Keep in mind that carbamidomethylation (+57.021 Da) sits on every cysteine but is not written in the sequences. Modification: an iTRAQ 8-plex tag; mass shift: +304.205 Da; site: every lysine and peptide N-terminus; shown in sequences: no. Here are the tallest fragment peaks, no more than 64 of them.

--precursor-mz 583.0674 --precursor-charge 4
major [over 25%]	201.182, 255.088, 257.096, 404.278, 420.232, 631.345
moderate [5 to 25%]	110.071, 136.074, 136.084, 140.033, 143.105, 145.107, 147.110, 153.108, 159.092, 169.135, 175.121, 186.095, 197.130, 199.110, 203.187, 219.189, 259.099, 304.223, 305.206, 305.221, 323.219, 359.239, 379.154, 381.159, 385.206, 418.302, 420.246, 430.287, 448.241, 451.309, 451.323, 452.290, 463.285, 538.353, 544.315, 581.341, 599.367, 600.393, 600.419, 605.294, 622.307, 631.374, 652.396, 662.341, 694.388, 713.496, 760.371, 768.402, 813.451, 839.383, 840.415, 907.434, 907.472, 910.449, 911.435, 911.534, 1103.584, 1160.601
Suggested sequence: VPVLETPEGPVFESNAIAR
Confidence: very strong
Formula: C98[13C]7H169N26[15N]O32; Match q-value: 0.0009
Assignments:
ion	m/z
y1	175.12
y3	359.24
b1	404.28
y5	544.32
b3	600.39
y6	631.35
b4	713.50
y8	907.47
y10	1103.58
y11	1160.60

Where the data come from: The sample comes from Arachis hypogaea. Recorded for this sample: run type: fraction series; material: shell; extract: high-pH reversed-phase peptide fraction; itraq channels: mixed treatment conditions. The sample was digested using trypsin. The mass spectrometer was TripleTOF 5600.